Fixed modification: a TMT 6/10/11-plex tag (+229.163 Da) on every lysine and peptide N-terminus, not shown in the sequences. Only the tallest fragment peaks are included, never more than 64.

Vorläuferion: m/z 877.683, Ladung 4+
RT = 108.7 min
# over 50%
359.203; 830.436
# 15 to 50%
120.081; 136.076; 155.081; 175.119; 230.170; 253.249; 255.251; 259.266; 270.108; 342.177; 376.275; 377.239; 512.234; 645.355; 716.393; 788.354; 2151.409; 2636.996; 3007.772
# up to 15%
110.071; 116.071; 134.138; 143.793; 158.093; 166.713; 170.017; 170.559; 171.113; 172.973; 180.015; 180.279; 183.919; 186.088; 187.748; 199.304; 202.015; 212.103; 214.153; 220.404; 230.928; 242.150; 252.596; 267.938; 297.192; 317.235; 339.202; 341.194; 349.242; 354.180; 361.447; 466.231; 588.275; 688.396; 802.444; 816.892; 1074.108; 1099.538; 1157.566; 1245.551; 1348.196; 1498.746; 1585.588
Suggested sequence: FPGNANPGDYFFGPGLEDLIQQLAENDPSR 0.90
Mods: only the fixed ones; Chemical formula: C155[13C]4H232N39[15N]O50; Source protein: RING-type E3 ubiquitin transferase (KIW84_013389, A0A9D5GY20); Organism: Pisum sativum
Peak assignments: y3 at 359.203, b6 at 830.436, internal PGD at 270.108, b1 at 377.239, b5 at 716.393, tag ion at 230.170, b4 at 645.355, Y immonium at 136.076, F immonium at 120.081, internal PGLED at 512.234, internal PG at 155.081, y7 at 788.354, y1 at 175.119, y3-NH3 at 342.177, b9 at 1099.538, y13 at 1498.746, a6 at 802.444, a5 at 688.396, y3-H2O at 341.194, y10 at 1157.566, y5 at 588.275, a1 at 349.242, internal IQ at 242.150, internal GL at 171.113, internal NP at 212.103, y1-NH3 at 158.093, internal IQ-CO at 214.153, internal NA at 186.088

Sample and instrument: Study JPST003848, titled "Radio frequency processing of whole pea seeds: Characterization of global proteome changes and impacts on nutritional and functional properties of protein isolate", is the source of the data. Source species: Lathyrus oleraceus subsp. oleraceus. Conditions of this sample: material: seed protein isolate. The proteins underwent trypsin digestion. Recorded on Q Exactive.